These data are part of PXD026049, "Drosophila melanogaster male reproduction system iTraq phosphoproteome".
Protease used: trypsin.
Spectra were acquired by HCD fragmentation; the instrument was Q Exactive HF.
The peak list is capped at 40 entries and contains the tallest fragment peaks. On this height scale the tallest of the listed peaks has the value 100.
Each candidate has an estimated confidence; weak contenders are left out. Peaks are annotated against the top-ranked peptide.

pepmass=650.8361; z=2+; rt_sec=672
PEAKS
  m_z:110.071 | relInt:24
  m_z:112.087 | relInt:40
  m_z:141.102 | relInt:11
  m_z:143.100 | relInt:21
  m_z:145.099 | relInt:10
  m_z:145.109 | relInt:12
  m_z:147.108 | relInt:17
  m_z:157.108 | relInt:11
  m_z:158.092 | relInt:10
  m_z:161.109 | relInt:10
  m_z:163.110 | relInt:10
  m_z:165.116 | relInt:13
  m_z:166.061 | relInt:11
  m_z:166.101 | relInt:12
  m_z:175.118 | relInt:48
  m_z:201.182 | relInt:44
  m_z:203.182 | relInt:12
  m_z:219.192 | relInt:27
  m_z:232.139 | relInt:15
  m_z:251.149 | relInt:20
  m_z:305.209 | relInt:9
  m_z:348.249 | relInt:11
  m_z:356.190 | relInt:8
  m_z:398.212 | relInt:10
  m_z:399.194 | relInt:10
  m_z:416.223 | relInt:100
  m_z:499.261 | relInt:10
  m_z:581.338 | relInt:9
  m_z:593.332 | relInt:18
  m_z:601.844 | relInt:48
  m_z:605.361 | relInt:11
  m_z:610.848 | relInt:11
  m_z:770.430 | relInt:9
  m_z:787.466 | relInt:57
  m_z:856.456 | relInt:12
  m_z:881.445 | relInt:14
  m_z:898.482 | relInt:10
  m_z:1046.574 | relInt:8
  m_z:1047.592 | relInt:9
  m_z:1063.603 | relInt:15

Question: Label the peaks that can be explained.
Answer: y4 416.223, b5-H3PO4 787.466, precursor-H3PO4 2+ 601.844, y1 175.118, R-NH3 immonium 112.087, y2 232.139, b3 605.361, y1-H2O 157.108, y1-NH3 158.092, y5-H3PO4 499.261, y4-NH3 399.194, y4-H2O 398.212

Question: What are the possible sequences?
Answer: [iTRAQ8plex]-SGRVT[Phospho]PSGR
Confidence: high

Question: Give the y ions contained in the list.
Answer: y1, y2 and y4.

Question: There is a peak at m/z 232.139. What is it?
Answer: The m/z 232.139 peak is y2, meaning the last 2 residues (GR), charge 1+.